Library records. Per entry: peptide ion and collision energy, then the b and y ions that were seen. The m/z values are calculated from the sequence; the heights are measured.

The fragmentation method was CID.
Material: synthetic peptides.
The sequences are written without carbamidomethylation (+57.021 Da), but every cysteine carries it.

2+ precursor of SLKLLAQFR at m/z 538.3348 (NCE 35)
- [175.119,2%] y1
- [201.123,3%] b2
- [261.145,1%] y4^2
- [278.197,1%] b5^2
- [313.715,1%] b6^2
- [317.687,1%] y5^2
- [322.187,7%] y2
- [329.218,7%] b3
- [374.229,1%] y6^2
- [438.277,96%] y7^2
- [442.302,43%] b4
- [450.246,13%] y3
- [451.279,3%] b8^2
- [494.819,4%] y8^2
- [521.283,53%] y4
- [555.386,18%] b5
- [626.424,7%] b6
- [634.367,100%] y5
- [747.451,97%] y6
- [754.482,3%] b7
- [875.546,15%] y7
- [901.551,2%] b8
- [988.630,1%] y8

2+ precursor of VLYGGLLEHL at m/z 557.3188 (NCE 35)
- [213.160,23%] b2
- [269.161,2%] y2
- [341.200,1%] y6^2
- [369.711,1%] y7^2
- [376.223,8%] b3
- [398.203,6%] y3
- [433.245,5%] b4
- [451.243,36%] y8^2
- [490.266,2%] b5
- [491.771,10%] b9^2
- [507.785,4%] y9^2
- [511.287,12%] y4
- [603.350,7%] b6
- [624.372,4%] y5
- [681.393,10%] y6
- [716.434,5%] b7
- [738.414,31%] y7
- [845.477,2%] b8
- [901.478,100%] y8
- [982.536,1%] b9
- [1014.562,2%] y9

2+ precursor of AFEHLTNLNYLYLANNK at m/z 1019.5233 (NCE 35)
- [348.155,1%] b3
- [375.199,13%] y3
- [446.236,27%] y4
- [485.214,19%] b4
- [520.762,1%] b9^2
- [556.790,1%] y9^2
- [559.320,34%] y5
- [598.298,44%] b5
- [602.293,2%] b10^2
- [613.332,1%] y10^2
- [658.835,2%] b11^2
- [670.354,1%] y11^2
- [699.346,19%] b6
- [722.383,47%] y6
- [740.367,2%] b12^2
- [777.420,1%] y13^2
- [813.389,16%] b7
- [832.428,1%] b14^2
- [835.467,28%] y7
- [845.949,64%] y14^2
- [889.449,2%] b15^2
- [910.471,17%] y15^2
- [926.473,39%] b8
- [946.471,5%] b16^2
- [984.005,4%] y16^2
- [998.531,25%] y8
- [1040.516,16%] b9
- [1112.573,53%] y9
- [1203.579,30%] b10
- [1225.658,30%] y10
- [1316.663,47%] b11
- [1339.700,42%] y11
- [1440.748,100%] y12
- [1479.727,40%] b12
- [1553.832,32%] y13
- [1592.811,31%] b13
- [1663.848,19%] b14
- [1690.891,3%] y14
- [1777.891,6%] b15
- [1819.934,1%] y15
- [1891.934,1%] b16